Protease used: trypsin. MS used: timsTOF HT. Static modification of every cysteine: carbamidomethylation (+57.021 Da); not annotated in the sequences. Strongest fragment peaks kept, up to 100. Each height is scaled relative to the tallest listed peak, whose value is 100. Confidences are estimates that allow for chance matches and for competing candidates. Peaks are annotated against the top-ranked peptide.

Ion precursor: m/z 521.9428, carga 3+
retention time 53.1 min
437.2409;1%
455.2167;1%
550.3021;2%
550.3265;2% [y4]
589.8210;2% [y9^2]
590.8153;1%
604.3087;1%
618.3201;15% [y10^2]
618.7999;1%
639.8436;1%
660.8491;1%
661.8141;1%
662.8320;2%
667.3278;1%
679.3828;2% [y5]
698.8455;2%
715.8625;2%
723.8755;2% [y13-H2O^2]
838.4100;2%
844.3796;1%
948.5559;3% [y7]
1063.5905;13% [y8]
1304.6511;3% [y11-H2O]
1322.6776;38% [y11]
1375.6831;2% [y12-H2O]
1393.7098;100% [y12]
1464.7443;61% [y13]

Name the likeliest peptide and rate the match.
VAASGDDRLELVYR
Estimated probability: 99%

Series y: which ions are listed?
y4, y5, y7, y8, y9, y10, y11, y12 and y13.

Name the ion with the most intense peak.
Ion y12 is the peak at m/z 1393.7098: the last 12 residues (ASGDDRLELVYR), charge 1+.

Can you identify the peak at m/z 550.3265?
The signal at m/z 550.3265 is annotated y4: the last 4 residues (LVYR), charge 1+.

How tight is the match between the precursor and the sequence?
Expected m/z 521.9424; deviation +0.8 ppm.